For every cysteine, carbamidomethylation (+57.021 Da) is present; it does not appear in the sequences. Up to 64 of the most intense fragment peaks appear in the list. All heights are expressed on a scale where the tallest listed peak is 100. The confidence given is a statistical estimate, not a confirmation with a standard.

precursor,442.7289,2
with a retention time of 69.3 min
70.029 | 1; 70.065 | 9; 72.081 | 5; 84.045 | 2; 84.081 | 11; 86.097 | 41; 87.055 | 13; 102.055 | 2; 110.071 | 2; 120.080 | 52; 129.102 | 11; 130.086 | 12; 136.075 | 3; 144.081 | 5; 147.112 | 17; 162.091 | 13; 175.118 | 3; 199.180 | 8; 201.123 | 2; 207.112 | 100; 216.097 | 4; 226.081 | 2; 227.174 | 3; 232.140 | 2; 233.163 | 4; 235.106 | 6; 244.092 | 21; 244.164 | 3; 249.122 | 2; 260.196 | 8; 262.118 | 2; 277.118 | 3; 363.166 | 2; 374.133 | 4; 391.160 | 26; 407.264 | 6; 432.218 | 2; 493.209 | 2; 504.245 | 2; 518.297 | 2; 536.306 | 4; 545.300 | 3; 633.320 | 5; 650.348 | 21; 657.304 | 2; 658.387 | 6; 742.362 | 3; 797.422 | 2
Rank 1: SFNEFIK (confident, 99%)
Calculated monoisotopic mass: 883.4440 Da
Error: -0.8 ppm
Backbone bonds with an ion: 6 of 6
Stretches of unproven order: none
Peaks accounted for: 84.045 (immonium E-H2O) | 84.081 (immonium K-NH3) | 86.097 (immonium L/I) | 87.055 (immonium N) | 102.055 (immonium E) | 120.080 (immonium F) | 129.102 (y1-H2O+) | 130.086 (y1-NH3+) | 147.112 (y1+) | 207.112 (a2+) | 216.097 (int. NE-CO) | 226.081 (int. NE-H2O) | 235.106 (b2+) | 244.092 (int. NE) | 249.122 (int. EF-CO) | 260.196 (y2+) | 262.118 (int. FN) | 277.118 (int. EF) | 391.160 (int. FNE) | 407.264 (y3+) | 504.245 (int. NEFI) | 518.297 (y4-H2O+) | 536.306 (y4+) | 633.320 (y5-NH3+) | 650.348 (y5+) | 797.422 (y6+)

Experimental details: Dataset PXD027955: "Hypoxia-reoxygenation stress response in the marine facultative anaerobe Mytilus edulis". The sample originates from Mytilus edulis. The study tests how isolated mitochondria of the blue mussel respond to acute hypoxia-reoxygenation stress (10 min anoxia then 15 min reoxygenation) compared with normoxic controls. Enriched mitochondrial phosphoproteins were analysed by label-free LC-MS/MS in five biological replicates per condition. Proteins were subjected to digestion with trypsin. Instrument for these spectra: Q Exactive.